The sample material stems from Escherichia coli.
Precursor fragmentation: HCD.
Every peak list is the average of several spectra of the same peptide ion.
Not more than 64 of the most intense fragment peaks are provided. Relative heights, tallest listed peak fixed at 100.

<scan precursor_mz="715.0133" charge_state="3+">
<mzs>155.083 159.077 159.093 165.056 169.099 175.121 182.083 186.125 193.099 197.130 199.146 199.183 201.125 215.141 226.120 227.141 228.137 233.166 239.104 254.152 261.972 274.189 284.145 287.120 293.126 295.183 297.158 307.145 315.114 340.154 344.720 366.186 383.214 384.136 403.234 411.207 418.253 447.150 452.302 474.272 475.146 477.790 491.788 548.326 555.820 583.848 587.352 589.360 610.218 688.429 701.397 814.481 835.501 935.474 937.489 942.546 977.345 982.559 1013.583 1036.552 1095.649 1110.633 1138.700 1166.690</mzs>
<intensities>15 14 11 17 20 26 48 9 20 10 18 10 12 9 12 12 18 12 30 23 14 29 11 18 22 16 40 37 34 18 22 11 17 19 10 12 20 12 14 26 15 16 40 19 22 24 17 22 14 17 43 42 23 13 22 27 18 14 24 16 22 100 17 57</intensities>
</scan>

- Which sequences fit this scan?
  1. RPVVHVFFIAPGC[Carbamidomethyl]C[Carbamidomethyl]YTGY - 0.99

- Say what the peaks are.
  b10 = 1166.690, y1 = 182.083, b8++ = 491.788, int(PGC[Carbamidomethyl]) = 315.114, y2 = 239.104, b10++ = 583.848, b7 = 835.501, b5 = 589.360, b6++ = 344.720, b9 = 1095.649, b7++ = 418.253, b9++ = 548.326, y3 = 340.154, y8 = 977.345, b6 = 688.429, a10 = 1138.700, b5++ = 295.183, int(PGC[Carbamidomethyl]C[Carbamidomethyl]) = 475.146, b8 = 982.559, b4 = 452.302, int(APG) = 226.120

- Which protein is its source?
  Ribosomal RNA large subunit methyltransferase M (rlmM, P0ADR6), residues 145 to 162.